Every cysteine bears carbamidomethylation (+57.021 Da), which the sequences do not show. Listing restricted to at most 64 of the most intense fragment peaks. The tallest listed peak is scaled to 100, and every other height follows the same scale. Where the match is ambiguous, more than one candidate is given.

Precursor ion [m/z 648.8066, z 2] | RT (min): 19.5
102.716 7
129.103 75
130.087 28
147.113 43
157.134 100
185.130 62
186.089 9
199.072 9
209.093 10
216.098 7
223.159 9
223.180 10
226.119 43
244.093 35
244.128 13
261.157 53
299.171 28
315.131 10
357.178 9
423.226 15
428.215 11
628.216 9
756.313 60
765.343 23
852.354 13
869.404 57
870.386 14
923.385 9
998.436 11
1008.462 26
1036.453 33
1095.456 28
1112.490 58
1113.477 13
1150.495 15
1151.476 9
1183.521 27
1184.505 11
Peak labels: {"y1": 147.113, "y2": 261.157, "y7": 756.313, "y8": 869.404, "y9": 998.436, "y10": 1112.490, "y11": 1183.521, "b2": 185.130, "b3": 299.171, "b4": 428.215, "b10": 1036.453, "b11": 1150.495, "y1-H2O": 129.103, "y1-NH3": 130.087, "y2-NH3": 244.128, "y10-NH3": 1095.456, "a2": 157.134, "a10": 1008.462, "internal AN": 186.089, "internal NE-CO": 216.098, "internal NE": 244.093, "internal ANE": 315.131, "internal NEL": 357.178}
Top candidate: LANELTDAADNK and a sodium ion in place of a proton (+21.982 Da), position not fixed by the fragments (90%)
Measured neutral mass: 1295.599 Da

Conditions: enzyme=trypsin. Fragmentation by HCD.